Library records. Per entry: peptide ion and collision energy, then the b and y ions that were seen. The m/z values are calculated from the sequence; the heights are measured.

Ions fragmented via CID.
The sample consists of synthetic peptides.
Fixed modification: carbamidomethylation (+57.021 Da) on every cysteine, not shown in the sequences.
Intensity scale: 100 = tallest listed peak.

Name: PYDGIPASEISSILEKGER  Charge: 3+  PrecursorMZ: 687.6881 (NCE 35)
245.143 <1> = y4^2+,
261.123 <3> = b2,
304.162 <1> = y2,
309.664 <1> = y5^2+,
361.183 <2> = y3,
366.206 <1> = y6^2+,
376.150 <10> = b3,
422.748 <1> = y7^2+,
433.172 <4> = b4,
466.264 <1> = y8^2+,
489.278 <2> = y4,
509.780 <1> = y9^2+,
546.256 <13> = b5,
566.322 <1> = y10^2+,
618.321 <2> = y5,
630.843 <1> = y11^2+,
643.309 <1> = b6,
674.359 <1> = y12^2+,
709.878 <1> = y13^2+,
714.346 <1> = b7,
731.405 <2> = y6,
758.404 <100> = y14^2+,
801.378 <1> = b8,
814.946 <3> = y15^2+,
843.457 <14> = y16^2+,
844.489 <3> = y7,
850.941 <1> = b16^2+,
879.451 <1> = b17^2+,
900.971 <48> = y17^2+,
930.420 <1> = b9,
931.521 <2> = y8,
982.502 <13> = y18^2+,
1018.553 <2> = y9,
1043.504 <1> = b10,
1130.536 <1> = b11,
1131.637 <1> = y10,
1217.568 <1> = b12,
1260.679 <1> = y11,
1330.652 <1> = b13,
1347.711 <1> = y12,
1443.737 <1> = b14,
1515.801 <1> = y14,
1572.779 <1> = b15

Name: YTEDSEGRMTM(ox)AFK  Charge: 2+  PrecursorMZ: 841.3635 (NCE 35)
265.118 <10> = b2,
294.181 <28> = y2,
365.218 <20> = y3,
394.161 <7> = b3,
479.236 <6> = y8^2+,
509.188 <33> = b4,
512.254 <15> = y4,
535.216 <26> = b9^2+,
587.273 <100> = y10^2+,
596.220 <15> = b5,
613.301 <39> = y5,
659.258 <21> = b11^2+,
694.776 <58> = b12^2+,
709.308 <67> = y12^2+,
725.262 <22> = b6,
744.342 <62> = y6,
759.832 <45> = y13^2+,
768.311 <37> = b13^2+,
782.284 <9> = b7,
900.443 <3> = y7,
938.385 <28> = b8,
957.464 <34> = y8,
1069.426 <36> = b9,
1086.507 <14> = y9,
1170.473 <29> = b10,
1173.539 <42> = y10,
1288.566 <9> = y11,
1317.509 <40> = b11,
1388.546 <51> = b12,
1417.609 <15> = y12,
1518.656 <2> = y13,
1535.614 <46> = b13

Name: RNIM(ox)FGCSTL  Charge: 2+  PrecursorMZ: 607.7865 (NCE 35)
233.150 <18> = y2,
271.151 <3> = b2,
320.182 <13> = y3,
368.184 <2> = b6^2+,
384.235 <17> = b3,
448.199 <31> = b7^2+,
480.212 <14> = y4,
491.715 <7> = b8^2+,
531.271 <53> = b4,
537.234 <30> = y5,
542.239 <100> = b9^2+,
678.339 <41> = b5,
684.302 <47> = y6,
735.361 <20> = b6,
831.338 <17> = y7,
895.391 <66> = b7,
944.422 <4> = y8,
982.423 <37> = b8,
1058.464 <1> = y9,
1083.471 <8> = b9

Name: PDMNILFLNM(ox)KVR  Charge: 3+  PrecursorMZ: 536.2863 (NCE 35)
175.119 <8> = y1,
213.087 <39> = b2,
274.187 <8> = y2,
275.163 <3> = y4^2+,
332.184 <7> = y5^2+,
344.127 <4> = b3,
388.726 <12> = y6^2+,
402.282 <7> = y3,
458.170 <12> = b4,
462.260 <13> = y7^2+,
549.318 <3> = y4,
571.254 <16> = b5,
575.344 <23> = y9^2+,
632.366 <23> = y10^2+,
663.361 <18> = y5,
667.336 <12> = b11^2+,
684.339 <13> = b6,
697.886 <100> = y11^2+,
716.870 <7> = b12^2+,
755.399 <90> = y12^2+,
776.445 <21> = y6,
831.407 <8> = b7,
923.513 <10> = y7,
944.491 <10> = b8,
1036.597 <1> = y8,
1058.534 <1> = b9,
1205.569 <1> = b10

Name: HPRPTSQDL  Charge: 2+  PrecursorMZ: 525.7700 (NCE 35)
235.119 <10> = b2,
247.129 <5> = y2,
295.164 <1> = b5^2+,
338.680 <1> = b6^2+,
391.220 <15> = b3,
402.709 <13> = b7^2+,
408.714 <1> = y7^2+,
457.241 <50> = y8^2+,
460.223 <100> = b8^2+,
462.219 <3> = y4,
488.273 <1> = b4,
589.320 <2> = b5,
660.320 <17> = y6,
676.353 <1> = b6,
804.411 <8> = b7,
816.421 <14> = y7,
913.474 <62> = y8,
919.438 <2> = b8

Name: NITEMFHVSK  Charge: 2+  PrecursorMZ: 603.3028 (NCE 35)
228.134 <12> = b2,
234.145 <4> = y2,
329.182 <4> = b3,
333.213 <5> = y3,
374.694 <1> = y6^2+,
437.200 <1> = b7^2+,
439.215 <1> = y7^2+,
458.225 <3> = b4,
470.272 <11> = y4,
489.739 <34> = y8^2+,
546.281 <13> = y9^2+,
589.265 <9> = b5,
617.341 <10> = y5,
736.333 <4> = b6,
748.381 <16> = y6,
873.392 <6> = b7,
877.424 <21> = y7,
972.461 <9> = b8,
978.471 <100> = y8,
1059.493 <4> = b9,
1091.555 <1> = y9